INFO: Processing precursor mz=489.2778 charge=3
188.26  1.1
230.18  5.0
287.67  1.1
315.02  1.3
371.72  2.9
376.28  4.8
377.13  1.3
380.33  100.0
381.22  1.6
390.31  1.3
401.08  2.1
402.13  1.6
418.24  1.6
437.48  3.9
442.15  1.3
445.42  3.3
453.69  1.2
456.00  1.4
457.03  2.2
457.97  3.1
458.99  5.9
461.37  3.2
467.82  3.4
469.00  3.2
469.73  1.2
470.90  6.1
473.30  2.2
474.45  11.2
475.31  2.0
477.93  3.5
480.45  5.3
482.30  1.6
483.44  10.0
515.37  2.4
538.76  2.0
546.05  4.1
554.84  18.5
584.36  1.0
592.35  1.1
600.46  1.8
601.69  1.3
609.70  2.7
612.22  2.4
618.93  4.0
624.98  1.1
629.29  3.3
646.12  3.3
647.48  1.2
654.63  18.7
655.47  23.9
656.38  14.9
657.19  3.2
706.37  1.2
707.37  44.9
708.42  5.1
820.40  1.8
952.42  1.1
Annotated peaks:
380.33	y4++
707.37	b4
483.44	precursor-H2O+++
708.42	b4 M+1
376.28	y1
546.05	b7++
467.82	b6++
629.29	y3-NH3
515.37	y2-NH3
473.30	b2-H2O
538.76	y7++
377.13	y1 M+1
Potential peptides:
1. [TMT6plex]-C[Carbamidomethyl]TTDLNRK[TMT6plex] (confident)
Theoretical neutral mass: 1464.8124 Da
Error: -0.6 ppm
Matched intensity: 50%
From protein: Mediator of RNA polymerase II transcription subunit 16 (MED16, Q9Y2X0)
Position in protein: 267-274
Taxon: Homo sapiens

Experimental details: The specimen is from Homo sapiens. The peptides result from digestion with trypsin. For these measurements the instrument was Orbitrap Fusion Lumos and fragmentation was done by CID. Low-resolution MS/MS; allow 0.5 m/z on fragment masses.